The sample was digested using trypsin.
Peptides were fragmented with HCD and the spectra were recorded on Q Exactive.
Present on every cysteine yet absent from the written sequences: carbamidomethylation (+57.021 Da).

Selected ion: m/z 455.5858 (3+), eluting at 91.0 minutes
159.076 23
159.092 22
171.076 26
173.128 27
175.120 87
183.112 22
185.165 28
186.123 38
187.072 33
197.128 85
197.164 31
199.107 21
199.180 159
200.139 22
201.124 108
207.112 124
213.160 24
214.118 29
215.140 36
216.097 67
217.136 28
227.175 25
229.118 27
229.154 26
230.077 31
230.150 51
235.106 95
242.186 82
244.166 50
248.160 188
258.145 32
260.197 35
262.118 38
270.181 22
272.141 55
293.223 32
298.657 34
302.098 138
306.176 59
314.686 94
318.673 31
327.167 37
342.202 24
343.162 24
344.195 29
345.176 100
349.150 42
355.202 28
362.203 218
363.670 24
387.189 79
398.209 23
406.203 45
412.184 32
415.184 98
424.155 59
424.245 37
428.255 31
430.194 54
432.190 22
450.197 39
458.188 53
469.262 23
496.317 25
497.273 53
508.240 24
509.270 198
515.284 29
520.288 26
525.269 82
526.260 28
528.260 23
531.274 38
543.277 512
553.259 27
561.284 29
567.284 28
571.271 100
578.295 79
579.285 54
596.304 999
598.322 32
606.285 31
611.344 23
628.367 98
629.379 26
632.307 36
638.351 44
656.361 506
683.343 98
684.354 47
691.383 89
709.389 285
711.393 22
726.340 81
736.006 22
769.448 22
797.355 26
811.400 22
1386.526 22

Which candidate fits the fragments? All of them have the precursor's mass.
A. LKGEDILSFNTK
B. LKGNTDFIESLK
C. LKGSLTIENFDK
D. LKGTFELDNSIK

LKGEDILSFNTK (A).

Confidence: 99%
Peak annotations: internal-GE-CO (159.076), internal-LS-CO (173.128), internal-LS-H2O (183.112), internal-KG (186.123), internal-GE (187.072), internal-IL-CO (199.180), internal-LS (201.124), internal-SF-CO (207.112), internal-NT (216.097), internal-IL (227.175), internal-DI (229.118), y2-H2O+ (230.150), internal-SF (235.106), b2+ (242.186), y2+ (248.160), internal-FN (262.118), b5++ (272.141), y5++ (298.657), internal-GED (302.098), internal-DIL (342.202), y3-H2O+ (344.195), y3-NH3+ (345.176), internal-SFN (349.150), y6++ (355.202), y3+ (362.203), internal-GEDI (415.184), b4+ (428.255), internal-KGED (430.194), internal-SFNT (450.197), y4+ (509.270), a5+ (515.284), b5-H2O+ (525.269), b5+ (543.277), y5-H2O+ (578.295), y5-NH3+ (579.285), y5+ (596.304), a6+ (628.367), b6-H2O+ (638.351), b6+ (656.361), y6-H2O+ (691.383), y6+ (709.389), b7+ (769.448)